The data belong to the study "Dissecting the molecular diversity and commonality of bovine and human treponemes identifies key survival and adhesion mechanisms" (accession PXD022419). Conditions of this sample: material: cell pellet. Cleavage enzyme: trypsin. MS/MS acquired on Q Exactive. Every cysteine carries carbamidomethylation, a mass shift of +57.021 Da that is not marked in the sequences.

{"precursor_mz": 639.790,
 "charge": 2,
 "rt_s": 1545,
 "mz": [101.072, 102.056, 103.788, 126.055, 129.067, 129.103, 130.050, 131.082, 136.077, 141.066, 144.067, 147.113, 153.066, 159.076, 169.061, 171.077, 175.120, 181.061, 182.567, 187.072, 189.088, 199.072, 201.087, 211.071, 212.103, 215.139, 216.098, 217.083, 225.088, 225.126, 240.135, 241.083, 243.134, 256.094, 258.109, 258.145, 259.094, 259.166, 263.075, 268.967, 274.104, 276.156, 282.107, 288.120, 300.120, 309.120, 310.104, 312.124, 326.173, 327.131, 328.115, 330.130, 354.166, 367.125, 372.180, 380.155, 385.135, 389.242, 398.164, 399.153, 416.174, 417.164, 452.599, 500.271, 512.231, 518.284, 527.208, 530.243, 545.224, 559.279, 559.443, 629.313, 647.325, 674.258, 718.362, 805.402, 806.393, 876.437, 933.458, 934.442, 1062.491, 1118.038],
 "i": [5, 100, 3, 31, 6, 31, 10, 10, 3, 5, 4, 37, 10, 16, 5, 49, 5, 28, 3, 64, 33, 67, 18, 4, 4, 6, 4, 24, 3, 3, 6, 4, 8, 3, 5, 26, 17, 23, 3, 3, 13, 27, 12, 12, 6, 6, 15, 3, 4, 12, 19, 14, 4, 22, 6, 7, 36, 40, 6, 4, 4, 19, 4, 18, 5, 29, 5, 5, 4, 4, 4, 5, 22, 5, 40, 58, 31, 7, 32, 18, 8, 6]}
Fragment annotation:
m/z 147.113: y1
m/z 276.156: y2
m/z 389.242: y3
m/z 518.284: y4
m/z 647.325: y5
m/z 718.362: y6
m/z 805.402: y7
m/z 876.437: y8
m/z 933.458: y9
m/z 1062.491: y10
m/z 217.083: b2
m/z 129.103: y1-H2O
m/z 258.145: y2-H2O
m/z 500.271: y4-H2O
m/z 629.313: y5-H2O
m/z 199.072: b2-H2O
m/z 328.115: b3-H2O
m/z 385.135: b4-H2O
m/z 102.056: a1
m/z 189.088: a2
m/z 101.072: int(GA-CO)
m/z 129.067: int(GA)
m/z 131.082: int(AS-CO)
m/z 141.066: int(AS-H2O)
m/z 159.076: int(AS)
m/z 169.061: int(EG-H2O)
m/z 187.072: int(EG)
m/z 201.087: int(AE)
m/z 215.139: int(EL-CO)
m/z 216.098: int(GAS)
m/z 225.126: int(EL-H2O)
m/z 241.083: int(EE-H2O)
m/z 243.134: int(EL)
m/z 256.094: int(SEG-H2O)
m/z 258.109: int(EGA)
m/z 259.094: int(EE)
m/z 274.104: int(SEG)
m/z 288.120: int(SAE)
m/z 330.130: int(AEE)
m/z 354.166: int(EEL-H2O)
m/z 372.180: int(EEL)
m/z 417.164: int(SAEE)
Best hit: ESEGASAEELEK
P(correct): 0.99
Mods: none; Molecular formula: C51H83N13O25; Cleavages seen: 10 of 11; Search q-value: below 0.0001